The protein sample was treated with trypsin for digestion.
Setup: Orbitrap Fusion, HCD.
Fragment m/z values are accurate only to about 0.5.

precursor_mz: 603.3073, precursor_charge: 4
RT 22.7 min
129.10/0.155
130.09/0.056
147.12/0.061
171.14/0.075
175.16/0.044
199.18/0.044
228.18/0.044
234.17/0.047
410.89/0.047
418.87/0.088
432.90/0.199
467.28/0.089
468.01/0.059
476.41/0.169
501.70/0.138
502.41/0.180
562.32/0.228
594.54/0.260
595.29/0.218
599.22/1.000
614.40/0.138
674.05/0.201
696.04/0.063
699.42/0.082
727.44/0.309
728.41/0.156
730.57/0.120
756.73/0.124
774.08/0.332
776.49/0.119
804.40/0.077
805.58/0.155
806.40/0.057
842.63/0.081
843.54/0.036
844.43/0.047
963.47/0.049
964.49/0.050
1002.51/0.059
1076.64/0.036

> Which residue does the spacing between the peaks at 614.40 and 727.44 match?
The residue mass of leucine or isoleucine (L/I) is 113.08, which matches the gap of 113.04.

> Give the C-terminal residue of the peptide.
K, that is, lysine.

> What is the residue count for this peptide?
It contains 21 residues.

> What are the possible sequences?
{"QRTPMLHSLTQDGTWRPGNSK": "98%"}

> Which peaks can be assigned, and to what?
y1-H2O: 129.10
y1: 147.12
y2: 234.17
b7 2+: 432.90
b8 2+: 476.41
y9 2+: 501.70
y5: 502.41
y15 3+: 562.32
p-H2O 4+: 599.22
b5: 614.40
y12 2+: 674.05
b12-H2O 2+: 696.04
a6: 699.42
b6: 727.44
b6 isotope: 728.41
y13 2+: 730.57
y14 2+: 774.08
y15 2+: 842.63
y7: 844.43
y17 2+: 964.49
y9: 1002.51

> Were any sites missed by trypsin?
Cleavage was missed after R2, for a total of 1.

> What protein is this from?
Protein Shroom2 (Shroom2, A2ALU4), residues 604 to 624.

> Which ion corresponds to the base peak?
m/z 599.22 is assigned as p-H2O 4+, that is, the whole peptide after loss of water.